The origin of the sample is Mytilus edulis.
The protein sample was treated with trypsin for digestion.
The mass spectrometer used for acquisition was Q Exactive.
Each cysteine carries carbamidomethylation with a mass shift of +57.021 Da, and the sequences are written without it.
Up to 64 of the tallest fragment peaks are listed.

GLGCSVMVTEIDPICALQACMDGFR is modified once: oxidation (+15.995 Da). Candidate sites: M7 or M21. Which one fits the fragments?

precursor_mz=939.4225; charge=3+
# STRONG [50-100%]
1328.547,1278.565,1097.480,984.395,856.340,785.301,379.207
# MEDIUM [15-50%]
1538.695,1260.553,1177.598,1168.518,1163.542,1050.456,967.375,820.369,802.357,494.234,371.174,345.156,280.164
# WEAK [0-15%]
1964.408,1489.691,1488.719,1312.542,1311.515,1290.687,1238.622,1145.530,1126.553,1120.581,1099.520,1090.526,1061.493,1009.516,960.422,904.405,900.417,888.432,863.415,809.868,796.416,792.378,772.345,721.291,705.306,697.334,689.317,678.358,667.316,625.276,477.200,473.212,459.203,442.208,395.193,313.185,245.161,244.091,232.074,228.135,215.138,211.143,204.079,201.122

The location is M7: GLGCSVM(ox)VTEIDPICALQACMDGFR. Putting the modification on M7 matches y7 at 856.340, y8 at 984.395 and y11 at 1328.547; putting it on M21 does not.

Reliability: very high, 99%
Marked peaks: 379.21 y3, 494.23 y4, 625.28 y5, 785.30 y6, 856.34 y7, 984.40 y8, 1097.48 y9, 1168.52 y10, 1328.55 y11, 1538.70 y13, 228.14 b3, 721.29 b7, 820.37 b8, 1050.46 b10, 1163.54 b11, 1278.57 b12, 1488.72 b14, 477.20 y4-NH3, 967.38 y8-NH3, 1311.52 y11-NH3, 802.36 b8-H2O, 1145.53 b11-H2O, 1260.55 b12-H2O, 201.12 internal VT, 204.08 internal CA-CO, 211.14 internal PI, 232.07 internal CA, 313.19 internal ALQ, 345.16 internal ICA, 371.17 internal PIC, 442.21 internal PICA